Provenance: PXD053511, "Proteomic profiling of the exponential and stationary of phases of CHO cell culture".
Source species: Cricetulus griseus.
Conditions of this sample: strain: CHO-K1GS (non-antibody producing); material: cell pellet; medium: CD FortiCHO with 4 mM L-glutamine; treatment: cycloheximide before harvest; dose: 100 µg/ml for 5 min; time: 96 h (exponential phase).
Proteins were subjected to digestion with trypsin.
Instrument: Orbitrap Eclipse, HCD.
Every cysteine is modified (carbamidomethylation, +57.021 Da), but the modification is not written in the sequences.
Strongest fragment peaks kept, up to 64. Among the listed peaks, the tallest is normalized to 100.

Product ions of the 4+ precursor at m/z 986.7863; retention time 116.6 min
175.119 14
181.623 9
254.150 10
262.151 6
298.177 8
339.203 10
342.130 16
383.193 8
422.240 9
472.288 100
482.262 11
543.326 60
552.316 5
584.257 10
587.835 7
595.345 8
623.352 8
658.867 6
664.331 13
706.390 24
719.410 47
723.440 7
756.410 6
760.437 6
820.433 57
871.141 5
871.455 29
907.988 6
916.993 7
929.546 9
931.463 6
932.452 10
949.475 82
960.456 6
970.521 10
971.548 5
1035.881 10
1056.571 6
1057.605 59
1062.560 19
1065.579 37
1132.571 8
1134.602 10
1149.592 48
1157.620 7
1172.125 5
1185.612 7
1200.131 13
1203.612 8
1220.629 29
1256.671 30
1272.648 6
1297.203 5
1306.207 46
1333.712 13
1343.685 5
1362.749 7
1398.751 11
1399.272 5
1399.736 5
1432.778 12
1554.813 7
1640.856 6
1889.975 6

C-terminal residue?
R, that is, arginine.

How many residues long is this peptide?
Its length is 37 residues.

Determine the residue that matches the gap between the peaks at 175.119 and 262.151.
Observed 87.032, residue mass 87.032, matched to serine (S).

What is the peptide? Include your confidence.
TPVPPAGVPLQPEDLEFTKLPN(deam)GLVIASLENYAPLSR
Probability: 90%

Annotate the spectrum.
y1 175.12
int(GVP) 254.15
y2 262.15
b3 298.18
int(PLQ) 339.20
int(PED) 342.13
int(LPN(deam)G) 383.19
int(PPAGV) 422.24
y4 472.29
int(PN(deam)GLV) 482.26
y5 543.33
int(PEDLE) 584.26
int(PN(deam)GLVI) 595.35
y6 706.39
b8 719.41
y7 820.43
y17++ 907.99
b10 929.55
y8-H2O 931.46
y8-NH3 932.45
y8 949.48
b20-H2O++ 1056.57
b11 1057.61
y9 1062.56
b20++ 1065.58
y10-NH3 1132.57
y10 1149.59
b23++ 1200.13
y11-NH3 1203.61
y11 1220.63
b24++ 1256.67
b25-H2O++ 1297.20
b25++ 1306.21
y12 1333.71
b26++ 1362.75
y13 1432.78
b16 1640.86